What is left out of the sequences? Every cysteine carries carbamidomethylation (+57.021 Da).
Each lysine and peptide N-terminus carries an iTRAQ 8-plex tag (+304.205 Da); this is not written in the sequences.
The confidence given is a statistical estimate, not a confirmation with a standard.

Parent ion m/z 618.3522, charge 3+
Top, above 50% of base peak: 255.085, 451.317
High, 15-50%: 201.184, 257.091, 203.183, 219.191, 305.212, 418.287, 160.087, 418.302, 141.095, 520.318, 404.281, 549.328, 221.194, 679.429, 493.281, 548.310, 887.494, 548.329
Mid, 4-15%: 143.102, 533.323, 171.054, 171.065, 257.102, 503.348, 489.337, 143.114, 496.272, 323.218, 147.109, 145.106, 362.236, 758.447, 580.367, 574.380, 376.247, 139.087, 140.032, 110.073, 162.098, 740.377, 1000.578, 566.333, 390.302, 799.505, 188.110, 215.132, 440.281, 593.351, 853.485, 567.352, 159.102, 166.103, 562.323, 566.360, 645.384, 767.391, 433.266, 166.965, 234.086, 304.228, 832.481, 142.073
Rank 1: GWPLELLCEK
Assignment confidence: 0.90
Not ruled out: GWPLELICEK (confidence 0.05)
Modifications: only the fixed ones; Elemental formula: C71[13C]14H137N19[15N]2O22S; Monoisotopic mass: 1852.0378 Da; Mass error: -1.6 ppm; Residues whose order the peaks leave open: P3-L4
Peak identities, assuming the first: 305.212: intact tag | 362.236: b1 | 451.317: y1 | 520.318: a2 | 548.310: b2 | 580.367: y2 | 740.377: y3 | 758.447: b4 | 853.485: y4 | 887.494: b5 | 1000.578: b6

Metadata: The sample derives from Mus musculus. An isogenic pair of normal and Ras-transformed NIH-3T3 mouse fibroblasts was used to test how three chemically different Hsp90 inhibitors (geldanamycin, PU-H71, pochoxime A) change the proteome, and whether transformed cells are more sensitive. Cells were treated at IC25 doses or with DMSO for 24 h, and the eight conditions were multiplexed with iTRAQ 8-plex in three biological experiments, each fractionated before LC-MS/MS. Sample details: material: cultured fibroblast cells; time: 24 h treatment; medium: DMEM with 10% fetal bovine serum; mixed in run: normal NIH-3T3 and Ras-transformed NIH-3T3 cells treated with vehicle (DMSO), geldanamycin, PU-H71 or pochoxime A. Digestion of the proteins employed trypsin. Analysis was carried out on TripleTOF 5600.